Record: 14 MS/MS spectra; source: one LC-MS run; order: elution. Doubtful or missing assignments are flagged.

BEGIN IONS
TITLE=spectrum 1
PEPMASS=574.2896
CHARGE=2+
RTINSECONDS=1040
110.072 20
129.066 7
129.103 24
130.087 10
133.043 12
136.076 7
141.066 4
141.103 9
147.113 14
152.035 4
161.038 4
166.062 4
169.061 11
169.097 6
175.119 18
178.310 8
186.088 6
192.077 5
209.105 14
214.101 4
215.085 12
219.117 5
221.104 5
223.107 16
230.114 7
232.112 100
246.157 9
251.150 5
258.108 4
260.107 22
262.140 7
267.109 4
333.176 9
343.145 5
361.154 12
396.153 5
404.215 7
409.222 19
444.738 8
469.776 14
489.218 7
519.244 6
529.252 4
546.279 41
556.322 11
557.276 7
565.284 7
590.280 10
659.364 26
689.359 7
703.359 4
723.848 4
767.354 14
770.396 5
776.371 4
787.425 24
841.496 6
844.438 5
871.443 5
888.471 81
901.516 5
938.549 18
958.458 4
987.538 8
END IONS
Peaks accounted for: 110.072 [Imm-H]; 133.043 [a1]; 136.076 [Imm-Y]; 175.119 [y1]; 230.114 [TQ internal]; 232.112 [a2]; 246.157 [y2]; 251.150 [LH internal]; 260.107 [b2]; 343.145 [b3-18]; 361.154 [b3]; 409.222 [y3]; 444.738 [y7^2]; 489.218 [b4]; 529.252 [y4-17]; 546.279 [y4]; 565.284 [p-18^2]; 659.364 [y5]; 770.396 [y6-17]; 787.425 [y6]; 871.443 [y7-17]; 888.471 [y7]; 987.538 [y8]
Assignment: C[Carbamidomethyl]VTQLHYAR (confidence 0.99)
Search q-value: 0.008

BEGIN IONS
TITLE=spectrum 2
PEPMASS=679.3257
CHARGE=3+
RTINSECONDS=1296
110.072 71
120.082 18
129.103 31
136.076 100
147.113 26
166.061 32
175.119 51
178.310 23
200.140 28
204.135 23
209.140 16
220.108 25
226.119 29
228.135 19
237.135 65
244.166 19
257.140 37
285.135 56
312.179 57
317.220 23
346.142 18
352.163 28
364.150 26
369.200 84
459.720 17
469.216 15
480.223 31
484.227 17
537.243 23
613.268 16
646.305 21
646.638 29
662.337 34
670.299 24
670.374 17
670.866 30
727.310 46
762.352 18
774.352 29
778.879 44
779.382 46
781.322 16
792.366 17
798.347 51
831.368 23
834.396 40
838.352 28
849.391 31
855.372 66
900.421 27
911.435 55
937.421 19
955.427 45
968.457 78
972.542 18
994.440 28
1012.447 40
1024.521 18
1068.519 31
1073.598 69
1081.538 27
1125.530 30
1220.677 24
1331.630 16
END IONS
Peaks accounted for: 110.072 [Imm-H]; 136.076 [Imm-Y]; 175.119 [y1]; 209.140 [a2]; 226.119 [QP internal]; 237.135 [b2]; 352.163 [b3]; 369.200 [y2]; 469.216 [b8-18^2]; 480.223 [b4]; 484.227 [y3]; 613.268 [y4]; 646.305 [y15^3]; 646.638 [y15^3 M+1]; 727.310 [y5]; 774.352 [b7-18]; 778.879 [y12^2]; 779.382 [y12^2 M+1]; 792.366 [b7]; 834.396 [b14^2]; 838.352 [y6-17]; 855.372 [y6]; 900.421 [y14^2]; 937.421 [b8-18]; 955.427 [b8]; 968.457 [y7]; 1068.519 [b9]; 1081.538 [y8]; 1331.630 [y10]
Assignment: VHDQPQSYILQNEDH[Carbamidomethyl]R (confidence 0.35); or VHDQPQSYILQNED[Carbamidomethyl]HR (confidence 0.35); or anything else (confidence 0.30)

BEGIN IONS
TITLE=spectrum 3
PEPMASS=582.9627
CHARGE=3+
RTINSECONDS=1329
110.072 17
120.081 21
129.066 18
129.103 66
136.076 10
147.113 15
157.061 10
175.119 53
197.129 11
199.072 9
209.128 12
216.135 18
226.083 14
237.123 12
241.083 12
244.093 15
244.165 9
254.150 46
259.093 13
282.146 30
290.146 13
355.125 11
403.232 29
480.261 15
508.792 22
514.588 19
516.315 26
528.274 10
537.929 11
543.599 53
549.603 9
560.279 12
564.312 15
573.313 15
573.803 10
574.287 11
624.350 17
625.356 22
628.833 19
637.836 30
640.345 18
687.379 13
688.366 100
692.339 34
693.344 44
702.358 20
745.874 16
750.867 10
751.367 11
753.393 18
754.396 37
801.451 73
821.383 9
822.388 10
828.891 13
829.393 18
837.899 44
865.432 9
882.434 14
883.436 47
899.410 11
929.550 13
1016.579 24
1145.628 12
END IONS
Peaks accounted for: 120.081 [Imm-F]; 175.119 [y1]; 480.261 [y4]; 692.339 [y6]; 693.344 [y6 M+1]; 821.383 [y7]; 822.388 [y7 M+1]
Assignment: RGGKPPANFEPDSAFR as its M+1 isotope (confidence 0.55); or RGGKPPAN[Deamidated]FEPDSAFR (confidence 0.05); or anything else (confidence 0.40)

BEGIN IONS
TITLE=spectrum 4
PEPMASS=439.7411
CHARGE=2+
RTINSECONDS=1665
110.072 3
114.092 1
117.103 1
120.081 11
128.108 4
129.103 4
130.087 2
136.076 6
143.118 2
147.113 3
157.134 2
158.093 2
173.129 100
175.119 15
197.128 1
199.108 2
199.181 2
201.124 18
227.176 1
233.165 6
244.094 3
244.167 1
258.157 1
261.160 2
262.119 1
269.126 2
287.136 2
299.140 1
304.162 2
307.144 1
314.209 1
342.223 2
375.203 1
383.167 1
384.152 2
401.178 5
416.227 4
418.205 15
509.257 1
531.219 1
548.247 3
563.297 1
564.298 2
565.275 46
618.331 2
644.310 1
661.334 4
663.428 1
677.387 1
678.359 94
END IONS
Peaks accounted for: none
Assignment: unidentified

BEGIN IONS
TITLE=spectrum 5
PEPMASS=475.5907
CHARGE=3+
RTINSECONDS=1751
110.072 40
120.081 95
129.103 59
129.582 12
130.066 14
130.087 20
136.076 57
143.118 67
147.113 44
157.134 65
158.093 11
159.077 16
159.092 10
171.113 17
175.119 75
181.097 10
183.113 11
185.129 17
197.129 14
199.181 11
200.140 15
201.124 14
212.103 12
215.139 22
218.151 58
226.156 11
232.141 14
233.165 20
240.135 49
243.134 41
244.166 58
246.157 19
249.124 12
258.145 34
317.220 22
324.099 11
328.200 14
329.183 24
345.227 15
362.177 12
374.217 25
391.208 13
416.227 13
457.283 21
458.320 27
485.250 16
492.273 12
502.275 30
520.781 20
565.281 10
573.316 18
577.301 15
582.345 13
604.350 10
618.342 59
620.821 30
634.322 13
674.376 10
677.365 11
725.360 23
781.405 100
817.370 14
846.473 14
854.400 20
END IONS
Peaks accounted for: 110.072 [Imm-H]; 120.081 [Imm-F]; 129.103 [y1-18]; 130.087 [y1-17]; 147.113 [y1]; 157.134 [a2]; 185.129 [b2]; 226.156 [y2-18]; 244.166 [y2]; 520.781 [y9^2]; 577.301 [y5]; 620.821 [y11^2]; 677.365 [y12^2]; 846.473 [y8]
Assignment: ALAEH[Carbamidomethyl]GIVFGEPK (confidence 0.50); or ALAE[Carbamidomethyl]HGIVFGEPK (confidence 0.20); or anything else (confidence 0.30)

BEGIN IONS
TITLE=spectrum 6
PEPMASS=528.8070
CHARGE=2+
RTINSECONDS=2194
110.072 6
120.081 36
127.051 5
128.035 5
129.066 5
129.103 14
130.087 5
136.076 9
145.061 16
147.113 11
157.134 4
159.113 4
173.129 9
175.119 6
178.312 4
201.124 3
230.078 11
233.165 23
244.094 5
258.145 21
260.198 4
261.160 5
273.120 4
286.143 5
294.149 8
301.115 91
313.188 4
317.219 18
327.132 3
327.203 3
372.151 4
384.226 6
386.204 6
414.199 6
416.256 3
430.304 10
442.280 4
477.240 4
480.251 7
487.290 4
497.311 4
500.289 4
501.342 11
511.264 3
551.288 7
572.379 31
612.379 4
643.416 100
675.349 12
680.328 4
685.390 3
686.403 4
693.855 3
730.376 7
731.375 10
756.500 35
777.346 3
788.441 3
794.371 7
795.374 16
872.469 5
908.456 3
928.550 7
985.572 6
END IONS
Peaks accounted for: 129.066 [b2]; 129.103 [y1-18]; 130.087 [y1-17]; 147.113 [y1]; 230.078 [GD[Carbamidomethyl] internal]; 258.145 [D[Carbamidomethyl]I-28 internal]; 260.198 [y2]; 273.120 [a3]; 286.143 [D[Carbamidomethyl]I internal]; 301.115 [b3]; 313.188 [AAIG internal]; 317.219 [y3]; 327.203 [IAAA internal]; 386.204 [a4]; 414.199 [b4]; 430.304 [y4]; 501.342 [y5]; 572.379 [y6]; 643.416 [y7]; 756.500 [y8]; 928.550 [y9]; 985.572 [y10]
Assignment: AGD[Carbamidomethyl]IAAAIGLK (confidence 0.90)
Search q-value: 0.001

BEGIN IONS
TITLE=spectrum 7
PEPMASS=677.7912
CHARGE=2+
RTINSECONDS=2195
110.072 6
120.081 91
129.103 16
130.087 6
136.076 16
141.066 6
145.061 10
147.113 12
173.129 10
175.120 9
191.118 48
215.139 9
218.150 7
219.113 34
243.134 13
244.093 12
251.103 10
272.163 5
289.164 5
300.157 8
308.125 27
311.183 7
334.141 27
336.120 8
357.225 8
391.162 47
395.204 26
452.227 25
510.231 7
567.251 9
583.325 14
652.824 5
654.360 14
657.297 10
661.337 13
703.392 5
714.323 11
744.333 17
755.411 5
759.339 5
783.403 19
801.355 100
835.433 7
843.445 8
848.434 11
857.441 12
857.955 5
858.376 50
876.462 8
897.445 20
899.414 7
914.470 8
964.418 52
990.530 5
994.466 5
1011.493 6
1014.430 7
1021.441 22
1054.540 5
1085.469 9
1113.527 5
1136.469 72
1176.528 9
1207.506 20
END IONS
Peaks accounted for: 120.081 [Imm-F]; 136.076 [Imm-Y]; 145.061 [GS internal]; 175.120 [y1]; 191.118 [a2]; 219.113 [b2]; 244.093 [AD[Carbamidomethyl] internal]; 308.125 [YGS internal]; 336.120 [D[Carbamidomethyl]Y internal]; 391.162 [b3]; 395.204 [y3]; 510.231 [y4]; 657.297 [y5]; 744.333 [y6]; 801.355 [y7]; 964.418 [y8]; 1136.469 [y9]; 1207.506 [y10]
Assignment: FAD[Carbamidomethyl]YGSFDYGR (confidence 0.45); or FADYGSFD[Carbamidomethyl]YGR (confidence 0.20); or anything else (confidence 0.35)

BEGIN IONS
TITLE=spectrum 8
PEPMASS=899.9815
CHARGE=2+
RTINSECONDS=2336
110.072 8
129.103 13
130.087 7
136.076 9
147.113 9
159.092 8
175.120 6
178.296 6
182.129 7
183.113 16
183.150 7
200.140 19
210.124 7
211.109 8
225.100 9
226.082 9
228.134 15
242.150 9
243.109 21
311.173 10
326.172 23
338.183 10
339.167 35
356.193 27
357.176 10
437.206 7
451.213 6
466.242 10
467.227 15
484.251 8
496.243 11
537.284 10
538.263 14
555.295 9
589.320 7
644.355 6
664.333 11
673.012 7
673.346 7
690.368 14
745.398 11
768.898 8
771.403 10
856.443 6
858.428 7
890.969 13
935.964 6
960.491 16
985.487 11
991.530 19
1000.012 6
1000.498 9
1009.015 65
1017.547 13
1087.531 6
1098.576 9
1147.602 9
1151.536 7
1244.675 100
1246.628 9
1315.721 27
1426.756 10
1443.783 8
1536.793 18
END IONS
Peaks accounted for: none
Assignment: no peptide assigned

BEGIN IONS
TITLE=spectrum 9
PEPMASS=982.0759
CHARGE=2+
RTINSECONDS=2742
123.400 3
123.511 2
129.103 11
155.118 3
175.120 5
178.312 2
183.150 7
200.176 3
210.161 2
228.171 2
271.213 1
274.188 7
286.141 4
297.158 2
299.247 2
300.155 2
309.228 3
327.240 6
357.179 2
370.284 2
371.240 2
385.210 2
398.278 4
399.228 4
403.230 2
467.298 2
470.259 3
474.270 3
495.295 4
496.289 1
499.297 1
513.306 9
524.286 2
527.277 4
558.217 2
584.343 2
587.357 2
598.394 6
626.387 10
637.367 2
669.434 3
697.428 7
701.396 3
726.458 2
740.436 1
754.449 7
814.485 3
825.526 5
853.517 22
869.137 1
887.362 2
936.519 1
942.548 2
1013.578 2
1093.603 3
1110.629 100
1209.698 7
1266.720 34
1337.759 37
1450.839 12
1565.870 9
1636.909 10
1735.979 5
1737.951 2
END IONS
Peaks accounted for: 175.120 [y1]; 200.176 [a2]; 210.161 [b2-18]; 228.171 [b2]; 274.188 [y2]; 286.141 [VAN[Deamidated] internal]; 297.158 [PAQ internal]; 299.247 [a3]; 300.155 [AN[Deamidated]I internal]; 309.228 [b3-18]; 327.240 [b3]; 357.179 [N[Deamidated]IAG internal]; 370.284 [a4]; 385.210 [VVAN[Deamidated] internal]; 398.278 [b4]; 399.228 [VAN[Deamidated]I internal]; 403.230 [y3]; 474.270 [y4]; 495.295 [b5-18]; 513.306 [b5]; 524.286 [PAQIN internal]; 587.357 [y5]; 598.394 [a6]; 626.387 [b6]; 637.367 [PAQINI internal]; 669.434 [a7]; 697.428 [b7]; 701.396 [y6]; 726.458 [a8]; 754.449 [b8]; 814.485 [y7]; 825.526 [a9]; 853.517 [b9]; 942.548 [y8]; 1013.578 [y9]; 1093.603 [y10-17]; 1110.629 [y10]; 1209.698 [y11]; 1266.720 [y12]; 1337.759 [y13]; 1450.839 [y14]; 1565.870 [y15]; 1636.909 [y16]; 1735.979 [y17]
Assignment: KVVAN[Deamidated]IAGVPAQINIAEVR (confidence 0.99)
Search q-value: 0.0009

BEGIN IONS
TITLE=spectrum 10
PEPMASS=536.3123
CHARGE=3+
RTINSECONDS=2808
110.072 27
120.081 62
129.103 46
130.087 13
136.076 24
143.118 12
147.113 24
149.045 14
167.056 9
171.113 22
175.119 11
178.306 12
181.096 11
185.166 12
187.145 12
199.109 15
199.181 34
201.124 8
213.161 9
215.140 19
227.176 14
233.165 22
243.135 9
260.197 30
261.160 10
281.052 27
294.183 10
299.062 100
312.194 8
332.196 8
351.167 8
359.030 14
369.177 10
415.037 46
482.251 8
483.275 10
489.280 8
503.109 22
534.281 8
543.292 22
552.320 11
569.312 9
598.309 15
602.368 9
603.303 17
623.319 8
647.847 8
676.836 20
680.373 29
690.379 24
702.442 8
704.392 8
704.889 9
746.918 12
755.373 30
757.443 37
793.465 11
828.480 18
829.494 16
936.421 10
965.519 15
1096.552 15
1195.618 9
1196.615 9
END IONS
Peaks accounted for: 110.072 [Imm-H]; 175.119 [y1]; 199.181 [a2]; 227.176 [b2]; 483.275 [y8^2]; 569.312 [y10^2]; 690.379 [y12^2]; 746.918 [y13^2]; 757.443 [y6]; 828.480 [y7]
Assignment: LLEIATHAPLLC[Carbamidomethyl]VR as its M+1 isotope (confidence 0.95)
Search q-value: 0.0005

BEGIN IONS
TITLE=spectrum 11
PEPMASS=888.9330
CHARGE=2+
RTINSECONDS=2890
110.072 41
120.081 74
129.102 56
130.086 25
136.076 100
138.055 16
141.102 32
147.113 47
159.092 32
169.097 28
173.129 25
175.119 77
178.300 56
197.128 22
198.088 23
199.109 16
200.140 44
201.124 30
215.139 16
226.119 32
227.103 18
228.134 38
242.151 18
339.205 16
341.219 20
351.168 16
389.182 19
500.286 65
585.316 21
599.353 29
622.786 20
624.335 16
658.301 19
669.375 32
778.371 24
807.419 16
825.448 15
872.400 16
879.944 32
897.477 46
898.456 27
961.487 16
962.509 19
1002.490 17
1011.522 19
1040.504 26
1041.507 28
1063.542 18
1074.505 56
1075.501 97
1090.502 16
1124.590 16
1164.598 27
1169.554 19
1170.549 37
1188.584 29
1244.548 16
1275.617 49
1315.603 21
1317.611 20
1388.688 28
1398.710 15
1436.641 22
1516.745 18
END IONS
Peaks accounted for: 136.076 [Imm-Y]; 159.092 [Imm-W]; 175.119 [y1]; 339.205 [PQL internal]; 389.182 [b3]; 807.419 [y14^2]; 879.944 [p-18^2]; 1075.501 [y9]; 1170.549 [y10-18]; 1188.584 [y10]; 1275.617 [y11]; 1388.688 [y12]; 1516.745 [y13]
Assignment: YPQLSLPN[Deamidated]TEWNSAR (confidence 0.35); or YPQLSLPNTEWN[Deamidated]SAR (confidence 0.30); or anything else (confidence 0.35)

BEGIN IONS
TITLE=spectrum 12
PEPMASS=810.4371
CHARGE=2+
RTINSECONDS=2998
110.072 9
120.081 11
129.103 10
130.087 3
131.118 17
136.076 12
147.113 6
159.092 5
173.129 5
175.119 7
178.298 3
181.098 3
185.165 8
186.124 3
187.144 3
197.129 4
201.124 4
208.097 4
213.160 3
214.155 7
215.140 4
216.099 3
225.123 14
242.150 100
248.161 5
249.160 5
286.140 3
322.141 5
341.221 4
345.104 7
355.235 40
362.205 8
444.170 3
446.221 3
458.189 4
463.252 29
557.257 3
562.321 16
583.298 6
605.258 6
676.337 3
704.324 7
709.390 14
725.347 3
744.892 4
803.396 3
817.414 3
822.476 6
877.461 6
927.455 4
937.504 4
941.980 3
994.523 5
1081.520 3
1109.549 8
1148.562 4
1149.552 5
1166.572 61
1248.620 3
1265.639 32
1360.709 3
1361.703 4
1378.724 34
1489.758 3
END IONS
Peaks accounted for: 120.081 [Imm-F]; 129.103 [y1-18]; 130.087 [y1-17]; 147.113 [y1]; 173.129 [VT-28 internal]; 185.165 [LV-28 internal]; 201.124 [VT internal]; 213.160 [LV internal]; 214.155 [a2]; 216.099 [TN internal]; 225.123 [b2-17]; 242.150 [b2]; 248.161 [y2]; 286.140 [D[Carbamidomethyl]L internal]; 341.221 [QLV internal]; 345.104 [GDD[Carbamidomethyl] internal]; 355.235 [b3]; 362.205 [y3]; 446.221 [y4-17]; 458.189 [GDD[Carbamidomethyl]L internal]; 463.252 [y4]; 562.321 [y5]; 709.390 [y6]; 744.892 [y13-18^2]; 822.476 [y7]; 994.523 [y8]; 1109.549 [y9]; 1148.562 [y10-18]; 1149.552 [y10-17]; 1166.572 [y10]; 1248.620 [y11-17]; 1265.639 [y11]; 1360.709 [y12-18]; 1361.703 [y12-17]; 1378.724 [y12]; 1489.758 [y13-17]
Assignment: IQLVGDD[Carbamidomethyl]LFVTNTK (confidence 0.55); or IQLVGD[Carbamidomethyl]DLFVTNTK (confidence 0.15); or anything else (confidence 0.30)

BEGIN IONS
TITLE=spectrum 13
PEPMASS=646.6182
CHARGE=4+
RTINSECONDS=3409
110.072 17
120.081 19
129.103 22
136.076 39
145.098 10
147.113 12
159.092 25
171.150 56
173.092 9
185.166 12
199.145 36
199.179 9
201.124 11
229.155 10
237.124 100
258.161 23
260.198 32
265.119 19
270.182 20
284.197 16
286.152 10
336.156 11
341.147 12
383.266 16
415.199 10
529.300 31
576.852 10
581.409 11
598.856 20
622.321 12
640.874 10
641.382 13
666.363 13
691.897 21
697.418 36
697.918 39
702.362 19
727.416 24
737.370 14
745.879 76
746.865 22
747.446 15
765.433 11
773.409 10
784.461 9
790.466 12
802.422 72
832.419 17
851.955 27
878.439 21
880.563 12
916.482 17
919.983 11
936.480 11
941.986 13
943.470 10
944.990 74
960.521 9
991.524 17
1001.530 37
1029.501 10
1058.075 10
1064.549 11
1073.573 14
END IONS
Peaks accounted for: 129.103 [y1-18]; 147.113 [y1]; 171.150 [a2]; 199.145 [b2]; 229.155 [y2-17]; 270.182 [VGL internal]; 284.197 [GLL internal]; 383.266 [VGLL internal]; 581.409 [b6]; 702.362 [y12^2]; 737.370 [y13-17^2]; 745.879 [y13^2]; 802.422 [y14^2]; 832.419 [y7]; 851.955 [y15^2]; 916.482 [y16^2]; 936.480 [y17-17^2]; 944.990 [y17^2]; 960.521 [y8]; 1001.530 [y18^2]; 1058.075 [y19^2]
Assignment: VVVGLLLGEVISTNDLKADEDRVK as its M+1 isotope (confidence 0.99)
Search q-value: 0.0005

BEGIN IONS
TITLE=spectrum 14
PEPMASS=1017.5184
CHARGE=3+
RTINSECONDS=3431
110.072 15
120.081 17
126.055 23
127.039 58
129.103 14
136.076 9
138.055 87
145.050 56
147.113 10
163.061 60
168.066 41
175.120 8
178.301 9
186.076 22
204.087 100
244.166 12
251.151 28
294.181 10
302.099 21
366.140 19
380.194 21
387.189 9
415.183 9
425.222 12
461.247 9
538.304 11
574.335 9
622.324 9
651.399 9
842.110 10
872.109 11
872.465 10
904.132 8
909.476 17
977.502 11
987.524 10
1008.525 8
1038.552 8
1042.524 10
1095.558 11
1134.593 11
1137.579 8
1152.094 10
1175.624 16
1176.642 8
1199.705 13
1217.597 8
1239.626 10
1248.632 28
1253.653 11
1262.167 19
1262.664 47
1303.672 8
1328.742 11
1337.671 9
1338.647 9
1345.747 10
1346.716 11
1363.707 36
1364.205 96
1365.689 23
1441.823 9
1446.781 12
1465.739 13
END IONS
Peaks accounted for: 175.120 [y1]; 1008.525 [y19-17^2]; 1175.624 [y11]; 1338.647 [b25^2]; 1345.747 [y13]; 1365.689 [b26-17^2]; 1446.781 [y14]
Assignment: M[Oxidation]VDGQTITRQTDELTGLSSLVVLDSAER (confidence 0.45); or FTGANTLVVEGENGPTTINFDNAIIAAGSR as its M+1 isotope (confidence 0.15); or anything else (confidence 0.40)

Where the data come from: The digest was prepared with trypsin. Spectra from Orbitrap Fusion Lumos, fragmentation method HCD.